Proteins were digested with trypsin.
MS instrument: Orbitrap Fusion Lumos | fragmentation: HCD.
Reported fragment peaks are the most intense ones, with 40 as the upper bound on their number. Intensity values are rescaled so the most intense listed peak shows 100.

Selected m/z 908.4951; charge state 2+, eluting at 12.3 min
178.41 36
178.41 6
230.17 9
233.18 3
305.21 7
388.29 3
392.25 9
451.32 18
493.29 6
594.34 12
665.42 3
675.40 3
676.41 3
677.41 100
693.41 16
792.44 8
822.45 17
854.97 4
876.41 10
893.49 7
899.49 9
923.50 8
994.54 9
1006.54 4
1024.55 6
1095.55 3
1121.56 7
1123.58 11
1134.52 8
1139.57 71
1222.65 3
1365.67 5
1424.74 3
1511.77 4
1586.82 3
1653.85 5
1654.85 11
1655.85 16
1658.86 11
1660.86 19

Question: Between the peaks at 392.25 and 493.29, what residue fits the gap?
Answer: Gap 101.04: threonine (T), residue mass 101.05.

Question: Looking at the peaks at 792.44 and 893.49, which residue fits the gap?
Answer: Gap 101.05: threonine (T), residue mass 101.05.

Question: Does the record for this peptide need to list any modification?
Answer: Yes. Present: a TMTpro tag on the N-terminus and a TMTpro tag on K11.

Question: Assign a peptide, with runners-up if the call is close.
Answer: (tmtpro)-STTVETTDPEK(tmtpro)
Match probability: 0.99

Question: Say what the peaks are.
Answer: whole tag = 305.21 | b1 = 392.25 | y1 = 451.32 | b2 = 493.29 | b3 = 594.34 | a4 = 665.42 | b4-H2O = 675.40 | y3 = 677.41 | b4 = 693.41 | y4 = 792.44 | b5 = 822.45 | y5 = 893.49 | parent-H2O^2 = 899.49 | b6 = 923.50 | y6 = 994.54 | b7-H2O = 1006.54 | b7 = 1024.55 | b8-H2O = 1121.56 | y7 = 1123.58 | b8 = 1139.57 | y8 = 1222.65 | b10 = 1365.67 | y10 = 1424.74

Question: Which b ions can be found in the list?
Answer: b1, b2, b3, b4, b5, b6, b7, b8 and b10.